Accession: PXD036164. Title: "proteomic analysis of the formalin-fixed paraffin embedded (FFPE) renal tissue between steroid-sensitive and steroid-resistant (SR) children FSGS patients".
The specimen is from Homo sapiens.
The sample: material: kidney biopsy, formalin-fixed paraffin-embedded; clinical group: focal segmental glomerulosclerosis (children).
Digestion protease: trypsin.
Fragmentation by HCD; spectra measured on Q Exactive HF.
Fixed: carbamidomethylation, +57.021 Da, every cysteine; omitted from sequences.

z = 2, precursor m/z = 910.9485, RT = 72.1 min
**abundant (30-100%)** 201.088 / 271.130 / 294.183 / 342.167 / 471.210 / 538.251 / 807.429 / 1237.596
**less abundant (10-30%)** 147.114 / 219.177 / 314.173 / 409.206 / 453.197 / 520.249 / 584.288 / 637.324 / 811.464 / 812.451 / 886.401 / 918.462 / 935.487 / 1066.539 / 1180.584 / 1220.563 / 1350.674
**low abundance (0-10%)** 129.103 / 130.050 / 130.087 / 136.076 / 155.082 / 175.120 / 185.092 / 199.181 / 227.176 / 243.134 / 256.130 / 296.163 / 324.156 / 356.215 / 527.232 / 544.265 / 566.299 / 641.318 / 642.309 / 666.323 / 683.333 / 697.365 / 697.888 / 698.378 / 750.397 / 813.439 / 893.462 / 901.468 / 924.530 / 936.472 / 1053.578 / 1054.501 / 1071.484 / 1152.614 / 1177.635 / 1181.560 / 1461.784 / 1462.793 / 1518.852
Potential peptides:
1. [Formyl]-LEAELGNMQGLVEDFK	0.85
PTMs: formylation on the N-terminus | Precursor mass error: +8.9 ppm | Explained intensity: 73% | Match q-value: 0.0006 | Protein match: Keratin, type II cytoskeletal 8 (KRT8, P05787) | Protein positions: 161-176 | Organism: Homo sapiens | Observed mass: 1819.882 Da | Residues whose order the peaks leave open: L1-E2
What each peak is: y1 +K at 147.11 | y2 +F at 294.18 | y3 +D at 409.21 | y4 +E at 538.25 | y5 +V at 637.32 | y7 +GL at 807.43 | y8 +Q at 935.49 | y9 +M at 1066.54 | y10 +N at 1180.58 | y11 +G at 1237.60 | y12 +L at 1350.67 | b2 +[Formyl]-LE at 271.13 | b3 +A at 342.17 | b4 +E at 471.21 | b5 +L at 584.29 | b6 +G at 641.32 | b8 +NM at 886.40 | b10 +QG at 1071.48 | y1-H2O at 129.10 | y1-NH3 at 130.09 | y8-NH3 at 918.46 | y11-NH3 at 1220.56 | b3-H2O at 324.16 | b4-H2O at 453.20 | a2 at 243.13 | a3 at 314.17 | EA internal at 201.09